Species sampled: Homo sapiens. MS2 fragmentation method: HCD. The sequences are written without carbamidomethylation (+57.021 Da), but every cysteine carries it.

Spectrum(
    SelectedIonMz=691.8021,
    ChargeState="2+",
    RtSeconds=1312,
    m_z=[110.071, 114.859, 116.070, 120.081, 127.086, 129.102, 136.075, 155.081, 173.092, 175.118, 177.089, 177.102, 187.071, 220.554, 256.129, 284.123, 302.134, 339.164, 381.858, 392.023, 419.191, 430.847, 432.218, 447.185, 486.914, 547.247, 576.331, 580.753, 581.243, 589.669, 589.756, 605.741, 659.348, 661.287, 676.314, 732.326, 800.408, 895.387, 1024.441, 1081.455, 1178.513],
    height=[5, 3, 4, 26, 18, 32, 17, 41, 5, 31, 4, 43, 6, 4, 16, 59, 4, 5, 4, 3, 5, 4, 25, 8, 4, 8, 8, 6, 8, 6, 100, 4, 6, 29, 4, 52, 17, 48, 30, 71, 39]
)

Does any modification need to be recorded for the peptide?
No, there is none to report.

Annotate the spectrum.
{"y10++": 589.756, "y9": 1081.455, "internal PGE": 284.123, "y6": 732.326, "y7": 895.387, "a2": 177.102, "internal PG": 155.081, "y10": 1178.513, "y1": 175.118, "y8": 1024.441, "y5": 661.287, "imm(F)": 120.081, "y3": 432.218, "internal PG-CO": 127.086, "imm(Y)": 136.075, "internal PGEY": 447.185, "y4": 547.247, "y10-NH3++": 581.243, "y10-H2O++": 580.753, "internal GE": 187.071}

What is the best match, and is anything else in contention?
GFPGEYANDQER
Estimated confidence: very strong, 99%

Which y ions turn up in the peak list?
y1, y3, y4, y5, y6, y7, y8, y9 and y10.

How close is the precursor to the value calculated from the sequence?
Using the theoretical m/z of 691.8022, one obtains an error of -0.2 ppm.

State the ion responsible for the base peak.
What appears at m/z 589.756 is y10++, namely the last 10 residues (PGEYANDQER), charge 2+.